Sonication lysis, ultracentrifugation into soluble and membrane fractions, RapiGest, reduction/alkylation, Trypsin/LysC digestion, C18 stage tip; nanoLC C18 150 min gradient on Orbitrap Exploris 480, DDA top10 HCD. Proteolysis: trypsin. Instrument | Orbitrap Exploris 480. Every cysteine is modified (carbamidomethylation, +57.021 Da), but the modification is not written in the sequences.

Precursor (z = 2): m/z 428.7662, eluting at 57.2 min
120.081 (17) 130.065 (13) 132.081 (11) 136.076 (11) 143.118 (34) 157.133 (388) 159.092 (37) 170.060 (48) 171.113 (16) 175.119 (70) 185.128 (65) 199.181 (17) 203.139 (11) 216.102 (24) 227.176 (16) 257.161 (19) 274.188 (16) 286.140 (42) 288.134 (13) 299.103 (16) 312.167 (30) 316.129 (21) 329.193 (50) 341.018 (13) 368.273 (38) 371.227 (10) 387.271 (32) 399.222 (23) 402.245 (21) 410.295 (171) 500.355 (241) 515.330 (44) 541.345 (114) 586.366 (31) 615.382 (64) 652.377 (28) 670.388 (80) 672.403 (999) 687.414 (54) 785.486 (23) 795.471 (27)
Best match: AIGDLIVR
Assignment confidence: very strong, 99%
Could also be: n/a
Matched intensity: 69%
Cleavages seen: 7 of 7
Observed mass: 855.518 Da
Termini: one end was not made by the enzyme
Explained peaks:
  143.118 int(IG-CO)
  157.133 a2
  171.113 int(IG)
  175.119 y1
  185.128 b2
  199.181 int(LI-CO)
  227.176 int(LI)
  257.161 y2-NH3
  274.188 y2
  286.140 int(IGD)
  387.271 y3
  399.222 int(IGDL)
  500.355 y4
  615.382 y5
  672.403 y6
  785.486 y7